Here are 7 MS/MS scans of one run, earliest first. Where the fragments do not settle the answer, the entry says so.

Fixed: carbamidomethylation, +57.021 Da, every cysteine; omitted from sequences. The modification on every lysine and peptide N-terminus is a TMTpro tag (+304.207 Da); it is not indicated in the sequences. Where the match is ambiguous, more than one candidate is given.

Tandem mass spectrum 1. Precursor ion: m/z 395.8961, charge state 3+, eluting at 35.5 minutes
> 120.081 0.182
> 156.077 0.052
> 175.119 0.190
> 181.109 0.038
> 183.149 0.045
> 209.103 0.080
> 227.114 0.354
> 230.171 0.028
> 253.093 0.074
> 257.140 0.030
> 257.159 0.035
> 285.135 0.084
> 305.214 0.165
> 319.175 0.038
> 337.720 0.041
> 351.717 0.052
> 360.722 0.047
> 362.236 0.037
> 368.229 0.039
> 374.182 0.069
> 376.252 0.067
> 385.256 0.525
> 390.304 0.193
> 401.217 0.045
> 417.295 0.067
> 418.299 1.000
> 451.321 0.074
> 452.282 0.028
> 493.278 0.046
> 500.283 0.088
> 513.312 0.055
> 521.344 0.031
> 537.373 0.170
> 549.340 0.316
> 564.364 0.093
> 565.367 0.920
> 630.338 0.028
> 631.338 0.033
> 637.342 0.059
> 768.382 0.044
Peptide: LMHDPLR
Chance of being right: 99%
Interpreted peaks: {"175.119": "y1", "253.093": "internal HD", "305.214": "tag ion", "319.175": "y5²⁺", "368.229": "y3-NH3", "385.256": "y3", "390.304": "a1", "401.217": "b4²⁺", "418.299": "b1", "500.283": "y4", "521.344": "a2", "549.340": "b2", "637.342": "y5", "768.382": "y6"}

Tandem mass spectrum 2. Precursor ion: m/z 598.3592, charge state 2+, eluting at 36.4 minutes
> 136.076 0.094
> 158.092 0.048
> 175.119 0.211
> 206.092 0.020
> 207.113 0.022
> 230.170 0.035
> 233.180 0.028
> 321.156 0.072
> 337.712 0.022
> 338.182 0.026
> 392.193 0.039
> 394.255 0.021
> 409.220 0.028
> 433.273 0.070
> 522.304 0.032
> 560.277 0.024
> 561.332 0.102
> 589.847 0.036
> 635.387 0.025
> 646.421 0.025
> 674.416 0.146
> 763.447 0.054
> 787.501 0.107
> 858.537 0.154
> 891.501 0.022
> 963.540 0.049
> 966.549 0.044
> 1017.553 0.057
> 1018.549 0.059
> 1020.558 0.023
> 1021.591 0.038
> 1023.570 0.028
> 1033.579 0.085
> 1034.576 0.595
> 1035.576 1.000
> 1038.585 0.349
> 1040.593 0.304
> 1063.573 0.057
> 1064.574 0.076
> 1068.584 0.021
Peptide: QQLLAYR
Chance of being right: 99%
Interpreted peaks: {"136.076": "Y immonium", "158.092": "y1-NH3", "175.119": "y1", "321.156": "y2-NH3", "338.182": "y2", "392.193": "y3-NH3", "409.220": "y3", "433.273": "b1", "522.304": "y4", "561.332": "b2", "589.847": "prec-NH3²⁺", "635.387": "y5", "646.421": "a3", "674.416": "b3", "763.447": "y6", "787.501": "b4", "858.537": "b5"}

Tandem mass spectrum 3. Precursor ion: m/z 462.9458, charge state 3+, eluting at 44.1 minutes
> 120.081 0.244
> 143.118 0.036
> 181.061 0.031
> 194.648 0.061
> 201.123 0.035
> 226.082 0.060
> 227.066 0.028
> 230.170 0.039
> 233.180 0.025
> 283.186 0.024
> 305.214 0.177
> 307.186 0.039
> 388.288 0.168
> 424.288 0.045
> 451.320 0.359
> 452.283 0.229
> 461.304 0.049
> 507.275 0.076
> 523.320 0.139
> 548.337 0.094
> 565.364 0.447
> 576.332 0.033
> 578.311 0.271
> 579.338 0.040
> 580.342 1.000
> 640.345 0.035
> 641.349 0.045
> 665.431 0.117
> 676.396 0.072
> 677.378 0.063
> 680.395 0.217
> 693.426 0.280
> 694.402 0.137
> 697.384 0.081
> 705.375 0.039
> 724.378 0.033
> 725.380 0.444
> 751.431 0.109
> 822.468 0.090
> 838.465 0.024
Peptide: FIDAANK
Chance of being right: 95%
Interpreted peaks: {"120.081": "F immonium", "283.186": "y2²⁺", "305.214": "tag ion", "424.288": "a1", "451.320": "y1", "452.283": "b1", "548.337": "y2-NH3", "565.364": "b2", "680.395": "b3", "751.431": "b4", "822.468": "b5"}

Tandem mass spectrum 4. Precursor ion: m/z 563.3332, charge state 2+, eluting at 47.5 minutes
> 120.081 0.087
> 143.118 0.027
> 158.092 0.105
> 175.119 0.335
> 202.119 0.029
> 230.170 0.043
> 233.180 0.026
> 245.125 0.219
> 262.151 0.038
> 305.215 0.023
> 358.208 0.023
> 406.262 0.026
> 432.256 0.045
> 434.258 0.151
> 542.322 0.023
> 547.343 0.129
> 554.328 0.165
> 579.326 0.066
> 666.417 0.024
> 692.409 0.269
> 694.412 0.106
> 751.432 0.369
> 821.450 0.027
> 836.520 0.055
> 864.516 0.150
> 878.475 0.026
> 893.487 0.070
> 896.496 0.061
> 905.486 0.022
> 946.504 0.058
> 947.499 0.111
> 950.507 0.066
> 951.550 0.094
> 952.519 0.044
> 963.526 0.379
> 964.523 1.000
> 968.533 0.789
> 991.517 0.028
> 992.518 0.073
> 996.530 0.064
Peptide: EIFGISR
Chance of being right: 99%
Interpreted peaks: {"120.081": "F immonium", "158.092": "y1-NH3", "175.119": "y1", "245.125": "y2-NH3", "262.151": "y2", "305.215": "tag ion", "358.208": "y3-NH3", "406.262": "a1", "432.256": "y4", "434.258": "b1", "547.343": "b2", "554.328": "prec-H2O²⁺", "579.326": "y5", "666.417": "a3", "692.409": "y6", "694.412": "b3", "751.432": "b4", "836.520": "a5", "864.516": "b5", "951.550": "b6"}

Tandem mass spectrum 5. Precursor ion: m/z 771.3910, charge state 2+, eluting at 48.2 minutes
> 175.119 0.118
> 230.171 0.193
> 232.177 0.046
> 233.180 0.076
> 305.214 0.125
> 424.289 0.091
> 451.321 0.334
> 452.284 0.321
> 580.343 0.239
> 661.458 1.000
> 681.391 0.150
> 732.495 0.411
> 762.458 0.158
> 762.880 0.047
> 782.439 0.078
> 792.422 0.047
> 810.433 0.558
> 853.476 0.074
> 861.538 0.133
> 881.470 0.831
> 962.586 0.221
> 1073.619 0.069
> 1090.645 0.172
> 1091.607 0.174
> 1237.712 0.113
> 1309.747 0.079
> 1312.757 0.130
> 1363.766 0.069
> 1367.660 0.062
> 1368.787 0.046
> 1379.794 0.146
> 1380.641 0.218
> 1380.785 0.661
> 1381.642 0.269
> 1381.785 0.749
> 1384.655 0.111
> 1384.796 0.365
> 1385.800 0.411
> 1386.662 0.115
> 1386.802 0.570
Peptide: NCLLSLCSDR
Chance of being right: 60%
Runners-up: another sequence or form, probability 40%
Interpreted peaks: {"175.119": "y1", "305.214": "tag ion", "762.880": "prec-NH3²⁺", "1367.660": "b9"}
Probably co-isolated: FQTEAPLK [z=2] - y1 451.321, b2 580.343, y3 661.458, b3 681.391, y4 732.495, b4 810.433, y5 861.538, b5 881.470, y6 962.586, y7 1090.645, b7 1091.607

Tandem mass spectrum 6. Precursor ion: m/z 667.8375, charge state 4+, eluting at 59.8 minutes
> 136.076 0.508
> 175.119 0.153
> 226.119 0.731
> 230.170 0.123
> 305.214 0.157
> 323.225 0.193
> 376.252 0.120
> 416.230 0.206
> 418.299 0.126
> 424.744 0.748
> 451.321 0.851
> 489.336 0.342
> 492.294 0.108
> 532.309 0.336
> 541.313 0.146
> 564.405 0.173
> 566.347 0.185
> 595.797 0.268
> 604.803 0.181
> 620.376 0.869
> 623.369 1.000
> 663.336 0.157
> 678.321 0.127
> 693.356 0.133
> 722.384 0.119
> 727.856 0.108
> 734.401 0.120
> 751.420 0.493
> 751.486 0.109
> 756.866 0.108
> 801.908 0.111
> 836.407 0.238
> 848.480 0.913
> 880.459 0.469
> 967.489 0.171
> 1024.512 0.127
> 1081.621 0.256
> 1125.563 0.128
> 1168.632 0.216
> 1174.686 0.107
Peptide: ALMMESGTTM(+15.99)VGYQPQGDK
Chance of being right: 99%
Interpreted peaks: {"136.076": "Y immonium", "226.119": "internal QP", "305.214": "tag ion", "376.252": "b1", "416.230": "y5-NH3²⁺", "424.744": "y5²⁺", "451.321": "y1", "489.336": "b2", "566.347": "y2", "620.376": "b3", "623.369": "y3", "663.336": "prec-H2O⁴⁺", "734.401": "y4-NH3", "751.420": "b4", "848.480": "y5", "880.459": "b5", "967.489": "b6", "1024.512": "b7", "1125.563": "b8"}

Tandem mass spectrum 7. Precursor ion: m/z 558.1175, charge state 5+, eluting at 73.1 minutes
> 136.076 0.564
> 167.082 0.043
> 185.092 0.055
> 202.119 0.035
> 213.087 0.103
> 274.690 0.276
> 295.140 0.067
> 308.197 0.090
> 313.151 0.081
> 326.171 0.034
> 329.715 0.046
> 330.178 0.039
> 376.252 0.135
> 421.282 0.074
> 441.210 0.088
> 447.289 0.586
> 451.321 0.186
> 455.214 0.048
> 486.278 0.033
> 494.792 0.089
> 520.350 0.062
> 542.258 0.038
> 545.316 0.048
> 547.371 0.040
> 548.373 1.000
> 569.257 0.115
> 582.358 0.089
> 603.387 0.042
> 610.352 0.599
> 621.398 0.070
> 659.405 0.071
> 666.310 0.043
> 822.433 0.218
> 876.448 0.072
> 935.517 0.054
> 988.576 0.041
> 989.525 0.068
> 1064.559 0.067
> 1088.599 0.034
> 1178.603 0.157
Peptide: AAYPDLENPPLIVTPSQQPK
Chance of being right: 99%
Interpreted peaks: {"136.076": "Y immonium", "167.082": "internal PS-H2O", "185.092": "internal PS", "213.087": "internal PD", "274.690": "y2²⁺", "295.140": "internal PSQ-H2O", "308.197": "internal PPL", "313.151": "internal PSQ", "326.171": "internal PDL", "376.252": "b1", "421.282": "internal PPLI", "441.210": "internal PSQQ", "447.289": "b2", "451.321": "y1", "455.214": "internal PDLE", "486.278": "y6-NH3²⁺", "494.792": "y6²⁺", "520.350": "internal PPLIV", "545.316": "y7²⁺", "548.373": "y2", "569.257": "internal PDLEN", "582.358": "a3", "610.352": "b3", "621.398": "internal PPLIVT", "659.405": "y3-NH3", "666.310": "internal PDLENP", "822.433": "b5", "935.517": "b6", "988.576": "y6", "1064.559": "b7", "1178.603": "b8"}

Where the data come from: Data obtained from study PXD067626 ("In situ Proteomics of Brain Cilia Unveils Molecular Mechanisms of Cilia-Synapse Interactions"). Sample: Mus musculus. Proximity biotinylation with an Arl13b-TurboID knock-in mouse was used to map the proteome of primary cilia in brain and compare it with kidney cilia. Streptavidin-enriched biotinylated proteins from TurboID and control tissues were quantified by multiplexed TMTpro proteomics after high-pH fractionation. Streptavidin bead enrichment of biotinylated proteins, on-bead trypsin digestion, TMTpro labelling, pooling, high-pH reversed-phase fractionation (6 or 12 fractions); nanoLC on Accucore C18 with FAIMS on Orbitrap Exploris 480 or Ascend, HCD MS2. Cleaved with trypsin. Fragmentation was done with HCD.